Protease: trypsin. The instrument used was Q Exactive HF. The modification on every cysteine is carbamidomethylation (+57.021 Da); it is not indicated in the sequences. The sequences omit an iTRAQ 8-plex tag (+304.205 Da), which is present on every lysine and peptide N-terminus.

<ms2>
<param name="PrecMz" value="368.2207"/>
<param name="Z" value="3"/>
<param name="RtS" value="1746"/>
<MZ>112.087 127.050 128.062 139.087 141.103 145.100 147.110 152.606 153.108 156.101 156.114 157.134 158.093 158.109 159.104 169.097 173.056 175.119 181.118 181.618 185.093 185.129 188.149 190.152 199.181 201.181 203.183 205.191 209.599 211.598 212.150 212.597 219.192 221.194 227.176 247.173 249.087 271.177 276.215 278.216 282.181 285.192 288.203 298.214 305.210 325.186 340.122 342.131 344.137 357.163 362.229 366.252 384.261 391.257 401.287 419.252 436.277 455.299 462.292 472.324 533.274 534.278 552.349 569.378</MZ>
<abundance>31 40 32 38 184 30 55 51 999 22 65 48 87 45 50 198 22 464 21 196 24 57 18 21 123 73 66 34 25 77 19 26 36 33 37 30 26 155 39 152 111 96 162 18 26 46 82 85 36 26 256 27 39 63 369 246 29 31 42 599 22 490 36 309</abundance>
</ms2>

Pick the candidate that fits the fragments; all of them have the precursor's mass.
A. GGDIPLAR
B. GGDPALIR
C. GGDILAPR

Answer: B, GGDPALIR. Matched ions (b and y): 6 for A, 8 for B and 6 for C.

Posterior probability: 99%
What each peak is:
* 175.12 = y1
* 288.20 = y2
* 401.29 = y3
* 472.32 = y4
* 569.38 = y5
* 285.19 = y5^2
* 419.25 = b2
* 534.28 = b3
* 158.09 = y1-NH3
* 271.18 = y2-NH3
* 384.26 = y3-NH3
* 455.30 = y4-NH3
* 552.35 = y5-NH3
* 391.26 = a2
* 141.10 = int(PA-CO)
* 157.13 = int(AL-CO)
* 169.10 = int(PA)
* 173.06 = int(GD)
* 185.13 = int(AL)
* 199.18 = int(LI-CO)
* 227.18 = int(LI)
* 282.18 = int(PAL)
* 298.21 = int(ALI)
* 112.09 = immonium R-NH3
* 305.21 = whole tag